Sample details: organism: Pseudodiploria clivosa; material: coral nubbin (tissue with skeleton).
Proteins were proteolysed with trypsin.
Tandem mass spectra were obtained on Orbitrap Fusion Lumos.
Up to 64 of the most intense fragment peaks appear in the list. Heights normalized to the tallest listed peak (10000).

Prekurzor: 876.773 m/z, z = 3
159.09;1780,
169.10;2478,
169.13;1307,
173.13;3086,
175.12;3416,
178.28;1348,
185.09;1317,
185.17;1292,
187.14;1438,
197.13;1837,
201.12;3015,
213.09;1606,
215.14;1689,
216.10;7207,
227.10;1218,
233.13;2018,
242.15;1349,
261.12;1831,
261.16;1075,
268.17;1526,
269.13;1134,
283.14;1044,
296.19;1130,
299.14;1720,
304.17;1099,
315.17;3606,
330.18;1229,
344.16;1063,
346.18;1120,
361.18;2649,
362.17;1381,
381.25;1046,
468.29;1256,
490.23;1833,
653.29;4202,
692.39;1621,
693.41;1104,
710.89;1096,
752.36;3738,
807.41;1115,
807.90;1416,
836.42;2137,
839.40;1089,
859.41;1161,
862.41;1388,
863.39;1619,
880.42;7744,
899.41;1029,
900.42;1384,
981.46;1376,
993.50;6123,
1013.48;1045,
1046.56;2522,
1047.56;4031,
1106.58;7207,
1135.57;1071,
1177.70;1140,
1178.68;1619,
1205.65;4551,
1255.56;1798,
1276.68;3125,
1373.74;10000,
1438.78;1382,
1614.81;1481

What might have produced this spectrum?
- SQVFTTYADNQPAVLIQVYEGER (confidence 99%)

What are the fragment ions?
169.10 = internal PA | 175.12 = y1 | 216.10 = b2 | 242.15 = internal IQ | 268.17 = internal PAV | 304.17 = y2 | 315.17 = b3 | 344.16 = y3-17 | 361.18 = y3 | 381.25 = internal PAVL | 490.23 = y4 | 653.29 = y5 | 752.36 = y6 | 862.41 = y7-18 | 863.39 = y7-17 | 880.42 = y7 | 993.50 = y8 | 1106.58 = y9 | 1205.65 = y10 | 1255.56 = b11 | 1276.68 = y11 | 1373.74 = y12

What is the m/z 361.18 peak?
m/z 361.18 = y3; the last 3 residues (GER), charge 1+.